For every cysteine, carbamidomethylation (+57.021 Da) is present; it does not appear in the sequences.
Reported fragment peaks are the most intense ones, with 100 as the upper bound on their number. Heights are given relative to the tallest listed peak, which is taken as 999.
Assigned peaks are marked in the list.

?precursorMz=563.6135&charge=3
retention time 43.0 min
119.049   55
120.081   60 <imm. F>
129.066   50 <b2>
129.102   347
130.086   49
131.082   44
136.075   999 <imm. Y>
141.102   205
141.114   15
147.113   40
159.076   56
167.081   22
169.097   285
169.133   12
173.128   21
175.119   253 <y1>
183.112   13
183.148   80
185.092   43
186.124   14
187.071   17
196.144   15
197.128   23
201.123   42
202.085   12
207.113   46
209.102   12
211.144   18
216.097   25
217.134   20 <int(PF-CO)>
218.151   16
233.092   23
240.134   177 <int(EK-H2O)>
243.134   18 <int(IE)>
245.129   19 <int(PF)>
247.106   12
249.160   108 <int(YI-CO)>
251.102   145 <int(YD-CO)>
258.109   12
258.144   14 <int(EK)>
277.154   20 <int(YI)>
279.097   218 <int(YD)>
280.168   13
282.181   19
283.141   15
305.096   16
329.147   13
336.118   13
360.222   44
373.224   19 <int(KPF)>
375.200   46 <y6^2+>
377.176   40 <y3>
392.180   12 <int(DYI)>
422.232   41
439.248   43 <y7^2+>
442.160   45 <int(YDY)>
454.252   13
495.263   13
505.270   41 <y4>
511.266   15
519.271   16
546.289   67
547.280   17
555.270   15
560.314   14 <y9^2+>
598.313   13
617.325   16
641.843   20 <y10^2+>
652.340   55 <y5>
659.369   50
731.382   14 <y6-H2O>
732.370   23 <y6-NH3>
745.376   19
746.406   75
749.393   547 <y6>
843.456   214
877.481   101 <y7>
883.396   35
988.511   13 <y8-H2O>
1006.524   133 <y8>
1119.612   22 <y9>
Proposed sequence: GAYDYIEKPFKSDR (0.99)
Precursor mass error: -1.1 ppm
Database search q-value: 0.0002
Protein match: Two-component system, NtrC family, nitrogen regulation response regulator NtrX (SAMN04488557_4015, A0A1I7NWG6)
Protein positions: 98-111
Precursor neutral mass: 1687.819 Da
Stretches of unproven order: G1-A2, Y3-D4, S12-D13

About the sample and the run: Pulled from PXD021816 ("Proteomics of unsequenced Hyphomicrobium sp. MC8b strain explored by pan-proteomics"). The sample derives from Hyphomicrobium sp. MC8b. The digestion used trypsin. The measurements were made on Q Exactive HF.